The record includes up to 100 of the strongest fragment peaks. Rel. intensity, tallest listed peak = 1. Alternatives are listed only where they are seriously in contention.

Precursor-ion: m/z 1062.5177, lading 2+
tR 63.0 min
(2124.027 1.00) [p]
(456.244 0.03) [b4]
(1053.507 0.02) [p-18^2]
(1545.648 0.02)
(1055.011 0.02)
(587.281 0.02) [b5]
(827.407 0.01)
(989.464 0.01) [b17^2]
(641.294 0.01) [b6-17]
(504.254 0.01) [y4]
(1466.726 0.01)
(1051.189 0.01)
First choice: DINLMASVYPELHHYGHK
Estimated probability: 0.90
Calculated monoisotopic mass: 2123.0258 Da; Matched intensity: 94%; Cleavages seen: 4 of 17; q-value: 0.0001; Observed mass: 2123.021 Da; Stretches of unproven order: D1-L4, A6-H14, Y15-H17

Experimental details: Protein digestion was performed with trypsin. Spectra were acquired on timsTOF Pro.